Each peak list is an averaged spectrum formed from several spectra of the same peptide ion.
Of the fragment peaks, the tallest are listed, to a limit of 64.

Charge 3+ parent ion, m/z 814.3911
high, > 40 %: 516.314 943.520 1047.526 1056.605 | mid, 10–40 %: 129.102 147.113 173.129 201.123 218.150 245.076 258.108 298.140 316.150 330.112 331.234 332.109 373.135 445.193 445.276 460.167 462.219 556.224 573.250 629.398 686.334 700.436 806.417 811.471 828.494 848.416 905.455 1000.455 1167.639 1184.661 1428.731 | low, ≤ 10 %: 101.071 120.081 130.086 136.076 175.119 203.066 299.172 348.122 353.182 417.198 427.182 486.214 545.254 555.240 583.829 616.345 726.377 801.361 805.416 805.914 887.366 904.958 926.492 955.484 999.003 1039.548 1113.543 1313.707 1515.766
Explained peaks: 1047.526 y18²⁺, 330.112 b3-H2O, 848.416 y14²⁺, 905.455 y15²⁺+i, 955.484 y16²⁺, 904.958 y15²⁺, 348.122 b3, 120.081 immonium F, 101.071 immonium Q, 175.119 y1, 999.003 y17²⁺, 616.345 y10²⁺
Interpretation: EAM(ox)PSTLSFDDFLAAC(cam)QRPLR [probable, 90%]
Mods: oxidation on M3 and carbamidomethylation on C16
Formula: C105H165N29O34S2
Matched intensity: 13%
Bond coverage: 7 of 20
Protein: Ribosomal RNA small subunit methyltransferase F (rsmF, P76273)
Residues: 18-38

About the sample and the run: Species sampled: Escherichia coli. Precursor fragmentation: HCD.